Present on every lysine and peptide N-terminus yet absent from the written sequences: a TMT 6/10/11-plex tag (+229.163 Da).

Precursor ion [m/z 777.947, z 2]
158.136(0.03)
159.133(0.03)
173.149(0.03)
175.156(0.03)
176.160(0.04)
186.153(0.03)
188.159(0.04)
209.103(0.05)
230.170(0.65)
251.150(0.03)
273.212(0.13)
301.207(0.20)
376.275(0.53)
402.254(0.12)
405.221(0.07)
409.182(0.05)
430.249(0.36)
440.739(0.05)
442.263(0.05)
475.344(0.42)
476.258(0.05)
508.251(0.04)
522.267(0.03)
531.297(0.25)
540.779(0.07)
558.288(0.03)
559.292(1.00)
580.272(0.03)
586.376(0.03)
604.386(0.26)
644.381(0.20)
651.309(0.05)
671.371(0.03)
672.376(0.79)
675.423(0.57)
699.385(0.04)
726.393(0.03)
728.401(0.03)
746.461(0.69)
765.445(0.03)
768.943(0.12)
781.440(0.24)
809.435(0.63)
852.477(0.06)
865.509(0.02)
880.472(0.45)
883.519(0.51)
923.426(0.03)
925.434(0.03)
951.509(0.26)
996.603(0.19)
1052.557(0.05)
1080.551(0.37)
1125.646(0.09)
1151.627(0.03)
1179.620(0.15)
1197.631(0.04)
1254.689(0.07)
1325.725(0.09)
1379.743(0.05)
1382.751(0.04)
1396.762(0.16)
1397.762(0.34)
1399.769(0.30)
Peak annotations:
| m/z | ion |
|---|---|
| 376.275 | y1 +K |
| 475.344 | y2 +V |
| 604.386 | y3 +E |
| 675.423 | y4 +A |
| 746.461 | y5 +A |
| 883.519 | y6 +H |
| 442.263 | y6++ |
| 996.603 | y7 +L |
| 1125.646 | y8 +E |
| 1254.689 | y9 +E |
| 301.207 | b1 +A |
| 430.249 | b2 +E |
| 559.292 | b3 +E |
| 672.376 | b4 +L |
| 809.435 | b5 +H |
| 405.221 | b5++ |
| 880.472 | b6 +A |
| 440.739 | b6++ |
| 951.509 | b7 +A |
| 476.258 | b7++ |
| 1080.551 | b8 +E |
| 540.779 | b8++ |
| 1179.620 | b9 +V |
| 586.376 | y3-H2O |
| 865.509 | y6-H2O |
| 273.212 | a1 |
| 402.254 | a2 |
| 531.297 | a3 |
| 644.381 | a4 |
| 781.440 | a5 |
| 852.477 | a6 |
| 1052.557 | a8 |
| 1151.627 | a9 |
| 768.943 | p-H2O++ |
| 209.103 | int(HA) |
| 251.150 | int(LH) |
| 409.182 | int(HAAE) |
| 230.170 | intact tag |
Proposed peptides:
1) AEELHAAEVK	0.99
Elemental formula: C63[13C]8H117N15[15N]2O21
Calculated monoisotopic mass: 1553.8819 Da
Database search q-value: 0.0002
Measured neutral mass: 1553.879 Da
Order not fixed by the main ion series: none

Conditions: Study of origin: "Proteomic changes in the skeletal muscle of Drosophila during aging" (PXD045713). In terms of species, the sample is from Drosophila melanogaster. Conditions of this sample: run type: fraction series; strain: w1118; material: thorax (skeletal muscle), male; mixed conditions: age 1 week and 8 weeks; fraction: 2. enzyme=trypsin. The instrument was Orbitrap Fusion, and the fragmentation method was HCD.